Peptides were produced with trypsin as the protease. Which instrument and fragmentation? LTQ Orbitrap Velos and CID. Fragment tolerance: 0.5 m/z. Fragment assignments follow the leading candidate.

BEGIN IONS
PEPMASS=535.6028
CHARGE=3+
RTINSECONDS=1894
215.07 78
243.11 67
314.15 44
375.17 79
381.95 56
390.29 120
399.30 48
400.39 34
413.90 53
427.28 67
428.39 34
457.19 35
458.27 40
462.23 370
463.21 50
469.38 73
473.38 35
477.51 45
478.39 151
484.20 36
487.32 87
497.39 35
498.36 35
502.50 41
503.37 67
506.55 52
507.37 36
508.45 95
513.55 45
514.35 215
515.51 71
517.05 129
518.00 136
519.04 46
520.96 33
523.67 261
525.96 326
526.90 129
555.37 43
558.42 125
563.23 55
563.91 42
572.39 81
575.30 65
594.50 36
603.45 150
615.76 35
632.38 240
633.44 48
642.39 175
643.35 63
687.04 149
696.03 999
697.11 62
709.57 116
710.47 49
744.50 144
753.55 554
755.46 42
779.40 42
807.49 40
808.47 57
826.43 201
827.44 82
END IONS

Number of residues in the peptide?
15 residues.

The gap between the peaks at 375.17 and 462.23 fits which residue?
The spacing comes out at 87.06. That corresponds to serine (S), residue mass 87.03.

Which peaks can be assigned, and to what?
375.17 (y3); 462.23 (y4); 575.30 (y5); 632.38 (y6); 779.40 (y7); 390.29 (y7^2); 498.36 (y9^2); 603.45 (y11^2); 696.03 (y13^2); 753.55 (y14^2); 215.07 (b2); 497.39 (b5); 826.43 (b8); 487.32 (b9^2); 572.39 (b11^2); 615.76 (b12^2); 687.04 (y13-18^2); 744.50 (y14-18^2); 478.39 (b9-18^2); 642.39 (b13-18^2); 463.21 (y4 iso1); 633.44 (y6 iso1); 827.44 (b8 iso1)

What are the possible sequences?
* VDGKPLSEM[+15.9949]GLSAER, probability 99%

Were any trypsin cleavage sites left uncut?
Zero.

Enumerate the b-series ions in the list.
b2, b5, b8, b9, b11 and b12.

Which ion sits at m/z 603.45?
m/z 603.45 represents y11^2, namely the last 11 residues (PLSEMGLSAER), charge 2+.

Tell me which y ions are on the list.
y3, y4, y5, y6, y7, y9, y11, y13 and y14.